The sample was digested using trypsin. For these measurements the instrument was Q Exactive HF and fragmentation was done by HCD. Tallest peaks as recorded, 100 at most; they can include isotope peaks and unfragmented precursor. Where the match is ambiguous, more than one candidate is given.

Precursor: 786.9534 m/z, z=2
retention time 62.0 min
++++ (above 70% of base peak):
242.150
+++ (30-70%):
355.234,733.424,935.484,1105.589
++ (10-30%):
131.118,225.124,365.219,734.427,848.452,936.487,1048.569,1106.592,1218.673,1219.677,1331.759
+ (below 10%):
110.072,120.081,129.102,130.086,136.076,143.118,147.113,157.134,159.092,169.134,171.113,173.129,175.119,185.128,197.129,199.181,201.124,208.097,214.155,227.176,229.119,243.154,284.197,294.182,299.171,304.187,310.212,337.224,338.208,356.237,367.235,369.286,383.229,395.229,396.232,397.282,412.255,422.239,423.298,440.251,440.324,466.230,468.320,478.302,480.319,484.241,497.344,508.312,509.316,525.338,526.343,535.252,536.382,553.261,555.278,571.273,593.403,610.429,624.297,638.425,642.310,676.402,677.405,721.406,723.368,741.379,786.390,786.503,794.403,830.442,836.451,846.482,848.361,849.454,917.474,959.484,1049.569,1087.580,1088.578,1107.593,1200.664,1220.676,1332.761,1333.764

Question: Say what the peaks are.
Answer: 147.113: y1, 294.182: y2, 365.219: y3, 478.302: y4, 676.402: y6, 733.424: y7, 848.452: y8, 935.484: y9, 1048.569: y10, 1105.589: y11, 1218.673: y12, 1331.759: y13, 242.150: b2, 355.234: b3, 468.320: b4, 525.338: b5, 638.425: b6, 129.102: y1-H2O, 130.086: y1-NH3, 830.442: y8-H2O, 917.474: y9-H2O, 1087.580: y11-H2O, 1200.664: y12-H2O, 721.406: y14-H2O++, 225.124: b2-NH3, 337.224: b3-H2O, 338.208: b3-NH3, 508.312: b5-NH3, 214.155: a2, 440.324: a4, 497.344: a5, 610.429: a6, 143.118: int(LG-CO), 157.134: int(LA-CO), 171.113: int(LG), 173.129: int(LS-CO), 185.128: int(LA), 199.181: int(LL-CO), 201.124: int(LS), 227.176: int(LL), 284.197: int(LLG), 383.229: int(PTLA), 397.282: int(LLGL), 412.255: int(QLLG), 120.081: imm. F, 243.154: b2 isotope, 356.237: b3 isotope, 509.316: b5-NH3 isotope, 526.343: b5 isotope, 677.405: y6 isotope, 734.427: y7 isotope, 849.454: y8 isotope, 936.487: y9 isotope, 1049.569: y10 isotope, 1088.578: y11-H2O isotope, 1106.592: y11 isotope, 1107.593: y11 2nd isotope, 1219.677: y12 isotope, 1220.676: y12 2nd isotope, 1332.761: y13 isotope, 1333.764: y13 2nd isotope

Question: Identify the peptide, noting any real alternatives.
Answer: LQLLGLSN(deam)GPTLAFK, 0.99

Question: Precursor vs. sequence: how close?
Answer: From the calculated m/z, 786.9534, an error of 0.0 ppm follows.

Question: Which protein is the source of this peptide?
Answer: Threonine synthase (thrC, Q0K9F9), residues 110 to 124.

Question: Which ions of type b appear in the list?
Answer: b2, b3, b4, b5 and b6.

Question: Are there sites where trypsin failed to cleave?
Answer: No missed cleavages.